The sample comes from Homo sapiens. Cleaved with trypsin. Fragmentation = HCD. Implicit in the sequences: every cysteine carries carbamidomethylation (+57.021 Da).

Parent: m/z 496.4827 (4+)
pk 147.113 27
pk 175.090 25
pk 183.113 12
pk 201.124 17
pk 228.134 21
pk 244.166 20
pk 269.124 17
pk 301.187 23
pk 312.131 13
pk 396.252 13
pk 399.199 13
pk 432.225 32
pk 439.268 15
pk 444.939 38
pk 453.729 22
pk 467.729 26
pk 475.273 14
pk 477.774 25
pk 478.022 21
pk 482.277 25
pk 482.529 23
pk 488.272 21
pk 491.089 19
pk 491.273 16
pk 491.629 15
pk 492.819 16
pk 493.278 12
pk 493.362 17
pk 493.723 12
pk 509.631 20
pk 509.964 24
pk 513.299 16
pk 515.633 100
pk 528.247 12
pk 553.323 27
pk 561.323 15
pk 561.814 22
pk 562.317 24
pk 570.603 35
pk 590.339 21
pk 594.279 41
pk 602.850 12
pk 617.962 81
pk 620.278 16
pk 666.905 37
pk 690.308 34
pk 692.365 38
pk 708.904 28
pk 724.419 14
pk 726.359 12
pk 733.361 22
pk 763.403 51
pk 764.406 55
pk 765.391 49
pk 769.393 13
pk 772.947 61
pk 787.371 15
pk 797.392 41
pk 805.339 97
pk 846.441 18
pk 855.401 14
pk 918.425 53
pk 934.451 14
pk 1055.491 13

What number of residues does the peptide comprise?
17 amino acid residues.

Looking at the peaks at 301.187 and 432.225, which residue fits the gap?
The interval measures 131.038 and matches methionine (M), residue mass 131.040.

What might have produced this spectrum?
MAAHMRMVHIDEEMGPK [confident]

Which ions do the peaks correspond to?
y1 147.113 | a2 175.090 | y2 244.166 | y3 301.187 | y4 432.225 | y9++ 528.247 | y14+++ 570.603 | y15+++ 594.279 | y16+++ 617.962 | y6 690.308 | y7 805.339 | y14++ 855.401 | y8 918.425 | y9 1055.491